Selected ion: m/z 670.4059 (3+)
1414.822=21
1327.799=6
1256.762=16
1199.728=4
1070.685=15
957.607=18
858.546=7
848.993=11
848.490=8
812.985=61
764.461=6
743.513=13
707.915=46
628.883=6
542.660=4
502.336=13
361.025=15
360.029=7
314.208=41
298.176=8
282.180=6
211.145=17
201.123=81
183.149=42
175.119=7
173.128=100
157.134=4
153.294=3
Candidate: SILAPISAGELVDKITILR
Certainty: secure
Lower-ranked matches: -
Chemical formula: C91H161N23O27
Calculated monoisotopic mass: 2008.1932 Da
Error: +1.3 ppm
Backbone bonds with an ion: 14 of 18
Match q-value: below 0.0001
From protein: Uncharacterized protein (CCNA_01929, A0A0H3C938)
Location: 2-20
Neutral mass: 2008.196 Da
Order taken from the database: S1-I2, K14-I15, T16-L18
Assignments:
1414.822=21 (y13)
1327.799=6 (y12)
1256.762=16 (y11)
1199.728=4 (y10)
1070.685=15 (y9)
957.607=18 (y8)
858.546=7 (y7)
848.993=11 (n/a)
848.490=8 (n/a)
812.985=61 (y15++)
764.461=6 (y14++)
743.513=13 (y6)
707.915=46 (y13++)
628.883=6 (y11++)
542.660=4 (n/a)
502.336=13 (y4)
361.025=15 (n/a)
360.029=7 (n/a)
314.208=41 (b3)
298.176=8 (PIS internal)
282.180=6 (LAP internal)
211.145=17 (PI internal)
201.123=81 (b2)
183.149=42 (PI-CO internal)
175.119=7 (y1)
173.128=100 (a2)
157.134=4 (n/a)
153.294=3 (n/a)

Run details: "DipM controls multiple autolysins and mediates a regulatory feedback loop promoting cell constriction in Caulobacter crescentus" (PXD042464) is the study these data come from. Organism: Caulobacter vibrioides. Sample conditions: strain: NA1000 derivative; material: cells; extract: anti-FLAG co-immunoprecipitation after formaldehyde crosslinking. Peptides were generated by digestion with trypsin. Instrument: Q Exactive Plus (fragmentation by HCD).